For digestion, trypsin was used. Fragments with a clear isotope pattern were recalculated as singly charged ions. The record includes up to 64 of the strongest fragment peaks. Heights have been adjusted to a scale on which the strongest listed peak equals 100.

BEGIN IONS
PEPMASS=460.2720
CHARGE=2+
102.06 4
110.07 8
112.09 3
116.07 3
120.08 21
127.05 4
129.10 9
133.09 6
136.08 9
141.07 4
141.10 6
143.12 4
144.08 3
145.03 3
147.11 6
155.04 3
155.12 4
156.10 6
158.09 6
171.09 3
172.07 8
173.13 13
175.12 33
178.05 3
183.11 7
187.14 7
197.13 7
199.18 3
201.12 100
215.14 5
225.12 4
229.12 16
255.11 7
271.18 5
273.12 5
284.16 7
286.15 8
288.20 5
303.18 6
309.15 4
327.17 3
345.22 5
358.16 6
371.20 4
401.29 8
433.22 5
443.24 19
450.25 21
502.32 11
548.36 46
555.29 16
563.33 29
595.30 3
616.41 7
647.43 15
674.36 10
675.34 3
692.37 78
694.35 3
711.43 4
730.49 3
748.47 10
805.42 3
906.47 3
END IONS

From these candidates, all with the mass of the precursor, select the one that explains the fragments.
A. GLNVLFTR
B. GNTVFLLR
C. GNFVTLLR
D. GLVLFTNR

B, peptide GNTVFLLR.

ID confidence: 99%
Peak identities:
imm R-NH3 112.09
imm F 120.08
b(2)-NH3 155.04
y(1)-NH3 158.09
b(2) 172.07
y(1) 175.12
b(3)-H2O 255.11
y(2)-NH3 271.18
b(3) 273.12
y(2) 288.20
y(3) 401.29
y(4) 548.36
y(5) 647.43
y(6) 748.47